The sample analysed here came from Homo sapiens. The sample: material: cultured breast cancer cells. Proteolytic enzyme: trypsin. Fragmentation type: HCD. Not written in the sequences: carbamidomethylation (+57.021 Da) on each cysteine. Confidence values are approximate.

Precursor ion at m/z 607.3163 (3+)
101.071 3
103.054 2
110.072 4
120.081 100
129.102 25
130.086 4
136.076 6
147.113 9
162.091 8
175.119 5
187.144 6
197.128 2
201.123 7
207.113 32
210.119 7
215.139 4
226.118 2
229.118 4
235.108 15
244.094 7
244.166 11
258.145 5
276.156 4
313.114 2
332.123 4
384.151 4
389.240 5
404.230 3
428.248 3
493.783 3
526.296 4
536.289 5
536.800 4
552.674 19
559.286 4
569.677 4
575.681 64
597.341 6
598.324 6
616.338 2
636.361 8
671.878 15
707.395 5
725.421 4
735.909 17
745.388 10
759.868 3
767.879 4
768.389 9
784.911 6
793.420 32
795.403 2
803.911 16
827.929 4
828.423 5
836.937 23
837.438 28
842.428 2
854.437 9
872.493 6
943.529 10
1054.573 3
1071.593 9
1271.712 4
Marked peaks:
* 101.07 = imm. Q
* 110.07 = imm. H
* 120.08 = imm. F
* 129.10 = y1-H2O
* 130.09 = y1-NH3
* 147.11 = y1
* 201.12 = int. SI
* 207.11 = a2
* 235.11 = b2
* 244.09 = int. DGA
* 258.15 = y2-H2O
* 276.16 = y2
* 332.12 = b3-H2O
* 389.24 = y3
* 526.30 = y4
* 597.34 = y5
* 636.36 = y11²⁺
* 671.88 = y12²⁺
* 707.40 = y13²⁺
* 735.91 = y14²⁺
* 784.91 = y15-NH3²⁺
* 793.42 = y15²⁺
* 827.93 = y16-H2O²⁺
* 836.94 = y16²⁺
* 837.44 = y16²⁺+i
* 872.49 = y7
* 943.53 = y8
* 1054.57 = y9-NH3
* 1071.59 = y9
* 1271.71 = y11
Candidates:
#1 FSDGAASIQAFKAHLEK 0.99
Precursor error: +0.3 ppm
Matched intensity: 62%
Bond coverage: 14 of 16
From protein: Serine/threonine-protein kinase SIK3 (SIK3, Q9Y2K2)
Position in protein: 625-641
Taxon: Homo sapiens
Precursor neutral mass: 1818.927 Da